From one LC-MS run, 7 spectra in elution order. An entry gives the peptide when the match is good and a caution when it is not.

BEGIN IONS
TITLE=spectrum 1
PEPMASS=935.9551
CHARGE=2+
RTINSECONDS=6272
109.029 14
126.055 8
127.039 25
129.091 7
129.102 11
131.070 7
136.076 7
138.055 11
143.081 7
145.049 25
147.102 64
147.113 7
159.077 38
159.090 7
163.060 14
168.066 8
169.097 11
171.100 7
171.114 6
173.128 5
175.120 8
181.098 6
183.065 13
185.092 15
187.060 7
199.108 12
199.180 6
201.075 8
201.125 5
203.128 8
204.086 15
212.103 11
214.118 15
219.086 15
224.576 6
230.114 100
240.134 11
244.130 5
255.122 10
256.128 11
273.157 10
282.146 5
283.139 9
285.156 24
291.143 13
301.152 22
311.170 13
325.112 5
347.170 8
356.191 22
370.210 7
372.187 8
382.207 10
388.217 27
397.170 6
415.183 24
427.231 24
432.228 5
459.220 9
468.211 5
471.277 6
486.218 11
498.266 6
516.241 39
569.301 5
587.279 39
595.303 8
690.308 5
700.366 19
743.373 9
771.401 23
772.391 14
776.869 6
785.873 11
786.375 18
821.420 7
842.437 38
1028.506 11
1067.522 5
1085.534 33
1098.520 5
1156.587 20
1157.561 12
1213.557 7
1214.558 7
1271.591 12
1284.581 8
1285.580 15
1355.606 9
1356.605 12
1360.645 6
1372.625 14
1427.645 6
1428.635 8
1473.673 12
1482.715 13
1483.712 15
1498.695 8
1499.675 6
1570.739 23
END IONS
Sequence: TGAAPTTDAGWAALAGSAN[-17.0265]GK
Chance of being right: 60%
Other candidates: -
Peak identities:
| m/z | ion |
|---|---|
| 147.113 | y1 |
| 372.187 | y4 |
| 459.220 | y5 |
| 516.241 | y6 |
| 587.279 | y7 |
| 700.366 | y8 |
| 771.401 | y9 |
| 842.437 | y10 |
| 1028.506 | y11 |
| 1085.534 | y12 |
| 1156.587 | y13 |
| 1271.591 | y14 |
| 1372.625 | y15 |
| 1473.673 | y16 |
| 785.873 | y17²⁺ |
| 159.077 | b2 |
| 230.114 | b3 |
| 301.152 | b4 |
| 786.375 | b9 |
| 1570.739 | b18 |
| 129.102 | y1-H2O |
| 1067.522 | y12-H2O |
| 1355.606 | y15-NH3 |
| 776.869 | y17-H2O²⁺ |
| 212.103 | b3-H2O |
| 283.139 | b4-H2O |
| 273.157 | a4 |
| 240.134 | int(AAP) |
| 415.183 | int(PTTD) |
| 486.218 | int(PTTDA) |
| 159.090 | Imm-W |
| 1356.605 | y15-NH3+i |

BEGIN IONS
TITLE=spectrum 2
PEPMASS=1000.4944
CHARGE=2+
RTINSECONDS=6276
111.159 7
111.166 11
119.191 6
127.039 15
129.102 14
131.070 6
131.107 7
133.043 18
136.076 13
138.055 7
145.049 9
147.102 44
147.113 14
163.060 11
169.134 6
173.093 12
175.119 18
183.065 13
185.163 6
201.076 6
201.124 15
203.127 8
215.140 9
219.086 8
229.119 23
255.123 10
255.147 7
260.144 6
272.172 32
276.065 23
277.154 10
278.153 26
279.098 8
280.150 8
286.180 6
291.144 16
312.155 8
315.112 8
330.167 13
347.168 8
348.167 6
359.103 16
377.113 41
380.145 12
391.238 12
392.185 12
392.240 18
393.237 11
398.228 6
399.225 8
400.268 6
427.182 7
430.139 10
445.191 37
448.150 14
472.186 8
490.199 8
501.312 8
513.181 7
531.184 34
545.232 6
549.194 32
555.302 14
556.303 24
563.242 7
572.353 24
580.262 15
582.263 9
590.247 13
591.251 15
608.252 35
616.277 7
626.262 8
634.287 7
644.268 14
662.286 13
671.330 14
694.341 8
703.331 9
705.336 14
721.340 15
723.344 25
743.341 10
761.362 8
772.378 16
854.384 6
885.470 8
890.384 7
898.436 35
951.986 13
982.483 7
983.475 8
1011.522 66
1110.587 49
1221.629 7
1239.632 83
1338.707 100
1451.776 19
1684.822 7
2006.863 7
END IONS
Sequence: ATC[+57.0215]DTIVEVLN[-17.0265]GGDATKPR
Chance of being right: 70%
Other candidates: -
Peak identities:
| m/z | ion |
|---|---|
| 175.119 | y1 |
| 272.172 | y2 |
| 400.268 | y3 |
| 501.312 | y4 |
| 572.353 | y5 |
| 898.436 | y9 |
| 1011.522 | y10 |
| 1110.587 | y11 |
| 1239.632 | y12 |
| 1338.707 | y13 |
| 1451.776 | y14 |
| 173.093 | b2 |
| 448.150 | b4 |
| 549.194 | b5 |
| 662.286 | b6 |
| 761.362 | b7 |
| 890.384 | b8 |
| 255.147 | y2-NH3 |
| 1221.629 | y12-H2O |
| 315.112 | b3-H2O |
| 430.139 | b4-H2O |
| 531.184 | b5-H2O |
| 644.268 | b6-H2O |
| 743.341 | b7-H2O |
| 634.287 | a6 |
| 312.155 | int(DTI-H2O) |
| 330.167 | int(DTI) |
| 359.103 | int(TC[+57.0215]D-H2O) |
| 377.113 | int(TC[+57.0215]D) |
| 490.199 | int(C[+57.0215]DTI) |
| 133.043 | Imm-C(cam) |

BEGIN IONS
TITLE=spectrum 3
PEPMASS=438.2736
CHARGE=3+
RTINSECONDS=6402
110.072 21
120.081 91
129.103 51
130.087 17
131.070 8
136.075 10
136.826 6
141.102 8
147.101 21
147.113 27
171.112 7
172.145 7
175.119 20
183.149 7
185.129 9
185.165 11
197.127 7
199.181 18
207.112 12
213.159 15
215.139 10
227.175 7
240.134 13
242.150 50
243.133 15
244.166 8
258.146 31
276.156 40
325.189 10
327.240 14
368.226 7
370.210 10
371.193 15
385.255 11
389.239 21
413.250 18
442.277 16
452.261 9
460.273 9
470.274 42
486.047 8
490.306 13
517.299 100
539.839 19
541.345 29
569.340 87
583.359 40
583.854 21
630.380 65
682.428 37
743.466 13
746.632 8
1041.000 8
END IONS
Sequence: KAGGVGVLLGALEK as its M+1 isotope
Chance of being right: 99%
Other candidates: -
Backbone bonds with an ion: 9 of 13
Peak identities:
| m/z | ion |
|---|---|
| 147.113 | y1 |
| 276.156 | y2 |
| 389.239 | y3 |
| 460.273 | y4 |
| 517.299 | y5 |
| 630.380 | y6 |
| 743.466 | y7 |
| 413.250 | b5 |
| 470.274 | b6 |
| 569.340 | b7 |
| 682.428 | b8 |
| 583.359 | b13²⁺ |
| 129.103 | y1-H2O |
| 130.087 | y1-NH3 |
| 258.146 | y2-H2O |
| 240.134 | b3-NH3 |
| 120.081 | b3-H2O²⁺ |
| 452.261 | b6-H2O |
| 172.145 | a2 |
| 385.255 | a5 |
| 442.277 | a6 |
| 541.345 | a7 |
| 171.112 | int(LG) |
| 185.129 | int(AL) |
| 185.165 | int(VL-CO) |
| 199.181 | int(LL-CO) |
| 213.159 | int(VL) |
| 215.139 | int(LE-CO) |
| 227.175 | int(LL) |
| 242.150 | int(LGA) |
| 243.133 | int(LE) |
| 371.193 | int(GALE) |

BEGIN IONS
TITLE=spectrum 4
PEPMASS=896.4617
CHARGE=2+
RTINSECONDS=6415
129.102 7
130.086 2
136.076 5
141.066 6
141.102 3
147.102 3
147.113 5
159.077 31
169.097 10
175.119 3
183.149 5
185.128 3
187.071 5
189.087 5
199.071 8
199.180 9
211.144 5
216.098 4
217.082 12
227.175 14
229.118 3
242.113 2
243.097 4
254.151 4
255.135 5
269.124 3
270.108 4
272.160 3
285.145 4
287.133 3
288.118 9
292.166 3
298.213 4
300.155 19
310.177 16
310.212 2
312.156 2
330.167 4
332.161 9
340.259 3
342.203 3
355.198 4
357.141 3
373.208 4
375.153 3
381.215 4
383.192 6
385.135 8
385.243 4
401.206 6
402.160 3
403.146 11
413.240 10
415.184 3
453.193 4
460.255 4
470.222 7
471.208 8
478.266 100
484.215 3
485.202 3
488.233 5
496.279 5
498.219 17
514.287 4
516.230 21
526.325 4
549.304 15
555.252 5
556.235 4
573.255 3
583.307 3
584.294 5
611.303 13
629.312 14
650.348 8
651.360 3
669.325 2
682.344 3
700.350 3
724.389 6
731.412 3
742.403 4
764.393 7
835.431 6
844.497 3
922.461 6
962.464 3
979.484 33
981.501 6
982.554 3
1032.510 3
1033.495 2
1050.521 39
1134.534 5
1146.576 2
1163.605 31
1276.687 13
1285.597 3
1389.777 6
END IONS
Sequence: DTN[+0.9840]ALLLAGSANTAPAYK
Chance of being right: 85%
Other candidates: DTAN[+0.9840]LLLAGSANTAPAYK (confidence 10%)
Backbone bonds with an ion: 15 of 17
Peak identities, assuming the first:
| m/z | ion |
|---|---|
| 147.113 | y1 |
| 310.177 | y2 |
| 381.215 | y3 |
| 478.266 | y4 |
| 549.304 | y5 |
| 650.348 | y6 |
| 764.393 | y7 |
| 835.431 | y8 |
| 922.461 | y9 |
| 979.484 | y10 |
| 1050.521 | y11 |
| 1163.605 | y12 |
| 1276.687 | y13 |
| 1389.777 | y14 |
| 217.082 | b2 |
| 403.146 | b4 |
| 516.230 | b5 |
| 629.312 | b6 |
| 742.403 | b7 |
| 129.102 | y1-H2O |
| 130.086 | y1-NH3 |
| 292.166 | y2-H2O |
| 460.255 | y4-H2O |
| 962.464 | y10-NH3 |
| 1032.510 | y11-H2O |
| 1033.495 | y11-NH3 |
| 1146.576 | y12-NH3 |
| 199.071 | b2-H2O |
| 385.135 | b4-H2O |
| 498.219 | b5-H2O |
| 611.303 | b6-H2O |
| 724.389 | b7-H2O |
| 189.087 | a2 |
| 375.153 | a4 |
| 488.233 | a5 |
| 141.066 | int(SA-H2O) |
| 141.102 | int(AP-CO) |
| 159.077 | int(SA) |
| 169.097 | int(AP) |
| 185.128 | int(AL) |
| 187.071 | int(N[+0.9840]A) |
| 199.180 | int(LL-CO) |
| 216.098 | int(NT) |
| 227.175 | int(LL) |
| 269.124 | int(ANT-H2O) |
| 270.108 | int(TN[+0.9840]A-H2O) |
| 287.133 | int(ANT) |
| 288.118 | int(TN[+0.9840]A) |
| 298.213 | int(ALL) |
| 300.155 | int(N[+0.9840]AL) |
| 332.161 | int(PAY) |
| 340.259 | int(LLL) |
| 401.206 | int(TN[+0.9840]AL) |
| 413.240 | int(N[+0.9840]ALL) |
| 136.076 | Imm-Y |

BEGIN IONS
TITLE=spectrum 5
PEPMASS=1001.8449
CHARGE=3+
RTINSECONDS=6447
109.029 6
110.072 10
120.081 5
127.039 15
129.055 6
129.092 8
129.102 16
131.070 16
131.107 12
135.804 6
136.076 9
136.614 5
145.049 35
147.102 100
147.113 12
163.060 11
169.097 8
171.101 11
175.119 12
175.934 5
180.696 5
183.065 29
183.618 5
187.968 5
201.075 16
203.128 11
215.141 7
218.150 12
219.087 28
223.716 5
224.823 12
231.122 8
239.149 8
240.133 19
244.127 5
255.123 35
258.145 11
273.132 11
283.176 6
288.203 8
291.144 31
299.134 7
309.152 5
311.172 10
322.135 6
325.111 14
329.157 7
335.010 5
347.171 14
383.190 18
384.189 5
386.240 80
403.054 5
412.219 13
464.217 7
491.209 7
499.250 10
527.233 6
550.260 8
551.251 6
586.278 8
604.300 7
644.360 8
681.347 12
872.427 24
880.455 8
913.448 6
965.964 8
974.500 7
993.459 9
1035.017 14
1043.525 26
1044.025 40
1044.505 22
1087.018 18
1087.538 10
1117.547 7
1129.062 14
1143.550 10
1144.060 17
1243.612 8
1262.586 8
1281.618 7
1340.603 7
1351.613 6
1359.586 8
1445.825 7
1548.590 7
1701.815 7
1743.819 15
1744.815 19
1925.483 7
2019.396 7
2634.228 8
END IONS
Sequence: LGSATSSILSGVSVPTGHAYYHSSGTVPAAK as its M+1 isotope
Chance of being right: 90%
Other candidates: -
Backbone bonds with an ion: 10 of 30
Peak identities:
| m/z | ion |
|---|---|
| 147.113 | y1 |
| 218.150 | y2 |
| 386.240 | y4 |
| 1117.547 | y11 |
| 1743.819 | y17 |
| 872.427 | y17²⁺ |
| 1043.525 | y21²⁺ |
| 1087.018 | y22²⁺ |
| 258.145 | b3 |
| 604.300 | b7 |
| 974.500 | b11 |
| 129.102 | y1-H2O |
| 913.448 | y18-NH3²⁺ |
| 1035.017 | y21-NH3²⁺ |
| 240.133 | b3-H2O |
| 311.172 | b4-H2O |
| 412.219 | b5-H2O |
| 499.250 | b6-H2O |
| 586.278 | b7-H2O |
| 110.072 | Imm-H |
| 136.076 | Imm-Y |
| 1044.025 | y21²⁺+i |
| 1744.815 | y17+i |

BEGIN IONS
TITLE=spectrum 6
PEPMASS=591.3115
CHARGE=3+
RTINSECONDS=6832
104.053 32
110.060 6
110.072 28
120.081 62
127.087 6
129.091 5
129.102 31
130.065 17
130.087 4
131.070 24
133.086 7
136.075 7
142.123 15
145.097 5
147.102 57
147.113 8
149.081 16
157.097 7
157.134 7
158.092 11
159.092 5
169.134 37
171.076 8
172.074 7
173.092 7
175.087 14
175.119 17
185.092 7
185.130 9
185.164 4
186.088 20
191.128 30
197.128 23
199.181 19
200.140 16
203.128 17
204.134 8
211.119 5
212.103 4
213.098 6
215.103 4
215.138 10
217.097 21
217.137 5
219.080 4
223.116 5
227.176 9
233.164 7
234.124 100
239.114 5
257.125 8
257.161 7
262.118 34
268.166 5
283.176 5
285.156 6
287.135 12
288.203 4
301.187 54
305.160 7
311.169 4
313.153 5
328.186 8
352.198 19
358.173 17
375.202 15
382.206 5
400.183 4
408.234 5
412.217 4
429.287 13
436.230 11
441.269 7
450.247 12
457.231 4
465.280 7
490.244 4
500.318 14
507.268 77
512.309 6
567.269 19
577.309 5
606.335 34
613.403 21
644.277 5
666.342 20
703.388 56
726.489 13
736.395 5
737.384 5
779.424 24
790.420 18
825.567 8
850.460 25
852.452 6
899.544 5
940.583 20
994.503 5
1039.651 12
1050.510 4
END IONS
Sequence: ANLHMVLAMSPVGGAFR as its M+1 isotope
Chance of being right: 99%
Other candidates: -
Backbone bonds with an ion: 12 of 16
Peak identities:
| m/z | ion |
|---|---|
| 175.119 | y1 |
| 450.247 | y4 |
| 507.268 | y5 |
| 606.335 | y6 |
| 703.388 | y7 |
| 352.198 | y7²⁺ |
| 790.420 | y8 |
| 186.088 | b2 |
| 436.230 | b4 |
| 567.269 | b5 |
| 666.342 | b6 |
| 779.424 | b7 |
| 850.460 | b8 |
| 305.160 | y2-NH3 |
| 490.244 | y5-NH3 |
| 158.092 | a2 |
| 408.234 | a4 |
| 285.156 | int(VGGA) |
| 311.169 | int(PVGG) |
| 382.206 | int(PVGGA) |
| 104.053 | Imm-M |
| 110.072 | Imm-H |
| 120.081 | Imm-F |

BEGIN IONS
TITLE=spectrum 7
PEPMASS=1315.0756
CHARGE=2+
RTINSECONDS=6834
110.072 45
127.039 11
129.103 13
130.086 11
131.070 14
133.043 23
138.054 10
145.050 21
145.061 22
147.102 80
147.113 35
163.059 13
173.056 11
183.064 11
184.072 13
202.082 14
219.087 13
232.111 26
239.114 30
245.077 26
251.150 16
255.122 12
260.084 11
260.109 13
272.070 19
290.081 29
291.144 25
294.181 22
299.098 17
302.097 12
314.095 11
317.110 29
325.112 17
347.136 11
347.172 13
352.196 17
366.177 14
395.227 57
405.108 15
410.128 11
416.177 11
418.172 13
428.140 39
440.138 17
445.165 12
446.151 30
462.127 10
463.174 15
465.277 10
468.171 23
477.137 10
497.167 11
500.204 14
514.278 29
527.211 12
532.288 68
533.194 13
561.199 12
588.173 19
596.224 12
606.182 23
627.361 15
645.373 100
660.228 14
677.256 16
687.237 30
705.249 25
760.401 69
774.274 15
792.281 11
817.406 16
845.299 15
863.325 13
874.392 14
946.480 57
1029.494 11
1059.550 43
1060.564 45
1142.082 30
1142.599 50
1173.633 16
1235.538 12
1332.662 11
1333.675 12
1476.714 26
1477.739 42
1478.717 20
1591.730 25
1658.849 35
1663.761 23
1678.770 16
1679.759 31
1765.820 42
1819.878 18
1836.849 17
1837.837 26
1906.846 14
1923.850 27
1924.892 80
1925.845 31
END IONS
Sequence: GSGDEC[+57.0215]VSASSDGSC[+57.0215]ILWDLHTFK as its M+1 isotope
Chance of being right: 99%
Other candidates: -
Backbone bonds with an ion: 19 of 23
Peak identities:
| m/z | ion |
|---|---|
| 147.113 | y1 |
| 294.181 | y2 |
| 395.227 | y3 |
| 532.288 | y4 |
| 645.373 | y5 |
| 760.401 | y6 |
| 946.480 | y7 |
| 1059.550 | y8 |
| 1332.662 | y10 |
| 1476.714 | y12 |
| 1678.770 | y14 |
| 1765.820 | y15 |
| 1836.849 | y16 |
| 145.061 | b2 |
| 202.082 | b3 |
| 317.110 | b4 |
| 446.151 | b5 |
| 606.182 | b6 |
| 705.249 | b7 |
| 792.281 | b8 |
| 863.325 | b9 |
| 129.103 | y1-H2O |
| 130.086 | y1-NH3 |
| 514.278 | y4-H2O |
| 627.361 | y5-H2O |
| 1906.846 | y17-NH3 |
| 184.072 | b3-H2O |
| 299.098 | b4-H2O |
| 428.140 | b5-H2O |
| 588.173 | b6-H2O |
| 687.237 | b7-H2O |
| 774.274 | b8-H2O |
| 845.299 | b9-H2O |
| 677.256 | a7 |
| 173.056 | int(GD) |
| 239.114 | int(HT) |
| 245.077 | int(DE) |
| 251.150 | int(LH) |
| 272.070 | int(EC[+57.0215]-H2O) |
| 290.081 | int(EC[+57.0215]) |
| 302.097 | int(GDE) |
| 347.136 | int(C[+57.0215]VS) |
| 352.196 | int(LHT) |
| 366.177 | int(DLH) |
| 405.108 | int(DEC[+57.0215]) |
| 418.172 | int(C[+57.0215]VSA) |
| 462.127 | int(GDEC[+57.0215]) |
| 110.072 | Imm-H |
| 133.043 | Imm-C(cam) |
| 1333.675 | y10+i |
| 1837.837 | y16+i |

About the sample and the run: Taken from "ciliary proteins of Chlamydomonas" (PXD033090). The origin of the sample is Chlamydomonas reinhardtii. The study asks how different transition zone proteins control the protein composition of cilia in Chlamydomonas reinhardtii. Cilia were isolated from wild type and three transition zone mutants (tctn1, cep290, nphp4) and profiled by label-free proteomics. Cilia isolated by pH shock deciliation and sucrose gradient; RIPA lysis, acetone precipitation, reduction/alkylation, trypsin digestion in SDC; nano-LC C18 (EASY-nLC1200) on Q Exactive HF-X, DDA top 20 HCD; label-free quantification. The sample: strain: 21gr (CC-1690, mt+); genotype: wild type; material: cilia. The peptides come from proteins digested with trypsin. Peptides were fragmented with HCD.